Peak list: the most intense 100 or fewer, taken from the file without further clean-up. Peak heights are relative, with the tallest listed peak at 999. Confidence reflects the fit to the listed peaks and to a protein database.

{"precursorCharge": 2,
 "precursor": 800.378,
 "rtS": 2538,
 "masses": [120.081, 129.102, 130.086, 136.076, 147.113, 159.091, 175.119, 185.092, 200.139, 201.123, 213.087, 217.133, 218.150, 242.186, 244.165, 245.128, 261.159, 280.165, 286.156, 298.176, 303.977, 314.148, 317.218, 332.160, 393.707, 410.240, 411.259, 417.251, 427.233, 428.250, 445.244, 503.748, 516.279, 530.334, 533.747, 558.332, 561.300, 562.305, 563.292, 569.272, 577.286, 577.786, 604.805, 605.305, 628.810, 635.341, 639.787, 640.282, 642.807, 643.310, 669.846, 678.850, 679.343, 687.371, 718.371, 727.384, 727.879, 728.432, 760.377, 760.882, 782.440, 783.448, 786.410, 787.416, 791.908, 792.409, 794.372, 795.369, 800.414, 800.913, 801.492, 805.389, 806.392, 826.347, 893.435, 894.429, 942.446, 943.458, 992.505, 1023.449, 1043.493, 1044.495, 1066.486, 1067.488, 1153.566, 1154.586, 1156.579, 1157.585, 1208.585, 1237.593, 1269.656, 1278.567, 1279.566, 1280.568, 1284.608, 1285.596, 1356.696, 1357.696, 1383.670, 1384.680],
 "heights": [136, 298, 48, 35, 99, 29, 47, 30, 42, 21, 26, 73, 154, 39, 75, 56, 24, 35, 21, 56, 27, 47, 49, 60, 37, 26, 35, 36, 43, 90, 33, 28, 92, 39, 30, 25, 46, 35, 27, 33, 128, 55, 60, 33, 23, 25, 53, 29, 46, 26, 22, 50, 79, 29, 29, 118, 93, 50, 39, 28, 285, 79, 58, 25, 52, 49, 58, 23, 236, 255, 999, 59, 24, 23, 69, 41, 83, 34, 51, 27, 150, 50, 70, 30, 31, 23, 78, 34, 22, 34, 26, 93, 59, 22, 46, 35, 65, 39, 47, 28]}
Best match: AGFSGGMVVDYPNSAK
Reliability: very high
Competing matches: none
Modified residues: none
Molecular formula: C70H106N18O23S
Intensity explained: 18%
Cleavages seen: 8 of 15
Precursor neutral mass: 1598.741 Da
Order not fixed by the main ion series: A1-S4, G5-M7, P12-S14
Interpreted peaks: 120.081 = immonium F; 129.102 = y(1)-H2O; 130.086 = y(1)-NH3; 136.076 = immonium Y; 147.113 = y(1); 200.139 = y(2)-H2O; 201.123 = y(2)-NH3; 218.150 = y(2); 516.279 = y(5); 679.343 = y(6); 794.372 = y(7); 795.369 = y(7) 13C; 893.435 = y(8); 992.505 = y(9); 1237.593 = y(12)
Probable second peptide in the scan: FPSLLTHNENMVAK, charge 2, m/z 800.91; its peaks: 245.128 = b(2); 317.218 = y(3); 332.160 = b(3); 445.244 = b(4); 558.332 = b(5); 562.305 = y(5); 805.389 = y(7); 942.446 = y(8); 1043.493 = y(9); 1153.566 = b(10); 1156.579 = y(10); 1269.656 = y(11); 1284.608 = b(11); 1356.696 = y(12); 1383.670 = b(12)

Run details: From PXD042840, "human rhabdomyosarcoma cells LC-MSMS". Species of origin: Homo sapiens. For digestion, trypsin was used. Spectra from Q Exactive HF, fragmentation method HCD.